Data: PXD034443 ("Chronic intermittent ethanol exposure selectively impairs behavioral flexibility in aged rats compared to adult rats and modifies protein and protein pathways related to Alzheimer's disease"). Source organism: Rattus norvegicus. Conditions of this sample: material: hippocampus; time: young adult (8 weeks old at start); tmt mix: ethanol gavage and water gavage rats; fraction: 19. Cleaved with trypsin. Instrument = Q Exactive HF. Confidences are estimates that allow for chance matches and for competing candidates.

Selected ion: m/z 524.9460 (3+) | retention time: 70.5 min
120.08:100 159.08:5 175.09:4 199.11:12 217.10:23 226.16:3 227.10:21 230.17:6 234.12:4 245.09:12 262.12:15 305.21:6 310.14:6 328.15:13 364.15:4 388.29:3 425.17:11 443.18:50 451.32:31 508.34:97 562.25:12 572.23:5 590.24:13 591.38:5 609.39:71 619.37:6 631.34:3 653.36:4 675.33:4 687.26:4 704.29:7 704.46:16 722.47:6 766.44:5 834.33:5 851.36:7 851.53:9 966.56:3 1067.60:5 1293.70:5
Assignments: imm. F 120.08 | int(TG) 159.08 | int(PE-CO) 199.11 | y1^2 226.16 | int(PE) 227.10 | a2 234.12 | b2-NH3 245.09 | b2 262.12 | whole tag 305.21 | int(PET-H2O) 310.14 | int(PET) 328.15 | int(TDF) 364.15 | int(PETD) 443.18 | y1 451.32 | y2 508.34 | b5-NH3 572.23 | int(PETDF) 590.24 | y3-H2O 591.38 | y3 609.39 | b6-NH3 687.26 | b6 704.29 | y4-H2O 704.46 | y4 722.47 | b7-NH3 834.33 | b7 851.36 | y5-H2O 851.53 | y6-H2O 966.56 | y7-H2O 1067.60 | y9-H2O 1293.70
Call: FNPETDFLTGK[TMTpro]
Confidence: 0.99
Modified residues: a TMTpro tag on K11
Monoisotopic mass: 1571.8156 Da
Share of listed intensity explained: 87%
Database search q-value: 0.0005
Protein: Aconitate hydratase, mitochondrial (Aco2, Q9ER34)
Species: Rattus norvegicus
Observed mass: 1571.816 Da
Order not fixed by the main ion series: F1-N2, P3-D6